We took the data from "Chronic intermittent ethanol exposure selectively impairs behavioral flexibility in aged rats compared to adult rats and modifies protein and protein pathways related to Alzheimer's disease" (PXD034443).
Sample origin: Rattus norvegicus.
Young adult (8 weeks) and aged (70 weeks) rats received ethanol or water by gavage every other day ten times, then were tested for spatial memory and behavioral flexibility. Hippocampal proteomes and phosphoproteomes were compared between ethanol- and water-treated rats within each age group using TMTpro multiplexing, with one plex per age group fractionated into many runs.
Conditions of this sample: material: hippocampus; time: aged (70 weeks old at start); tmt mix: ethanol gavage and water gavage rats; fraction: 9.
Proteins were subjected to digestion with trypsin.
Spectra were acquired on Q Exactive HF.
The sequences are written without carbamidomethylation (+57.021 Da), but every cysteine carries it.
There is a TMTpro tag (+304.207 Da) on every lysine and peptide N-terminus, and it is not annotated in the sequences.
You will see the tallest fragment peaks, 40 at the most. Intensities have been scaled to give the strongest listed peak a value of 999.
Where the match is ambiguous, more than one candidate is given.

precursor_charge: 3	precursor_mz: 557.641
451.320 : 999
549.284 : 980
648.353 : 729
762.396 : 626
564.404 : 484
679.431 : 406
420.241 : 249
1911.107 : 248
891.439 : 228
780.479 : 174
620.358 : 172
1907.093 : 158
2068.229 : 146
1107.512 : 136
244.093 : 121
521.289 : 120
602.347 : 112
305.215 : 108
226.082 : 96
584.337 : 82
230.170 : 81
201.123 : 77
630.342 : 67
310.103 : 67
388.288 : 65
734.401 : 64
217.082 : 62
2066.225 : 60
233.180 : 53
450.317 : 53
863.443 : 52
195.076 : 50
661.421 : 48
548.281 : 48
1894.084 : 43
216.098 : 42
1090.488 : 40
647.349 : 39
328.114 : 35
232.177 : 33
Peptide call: DEVNETDLK, 99%
Mods: only the fixed ones
Molecular formula: C59[13C]14H121N13[15N]4O26
Theoretical neutral mass: 1669.9020 Da
Bond coverage: 8 of 8
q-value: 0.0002
Protein match: Amino acid transporter heavy chain SLC3A2 (Slc3a2, Q794F9)
Precursor neutral mass: 1669.901 Da
Peaks accounted for: 451.320 y1; 564.404 y2; 679.431 y3; 780.479 y4; 420.241 b1; 549.284 b2; 648.353 b3; 762.396 b4; 891.439 b5; 1107.512 b7; 661.421 y3-H2O; 630.342 b3-H2O; 1090.488 b7-NH3; 521.289 a2; 620.358 a3; 734.401 a4; 863.443 a5; 216.098 internal NE-CO; 217.082 internal TD; 226.082 internal NE-H2O; 244.093 internal NE; 305.215 intact tag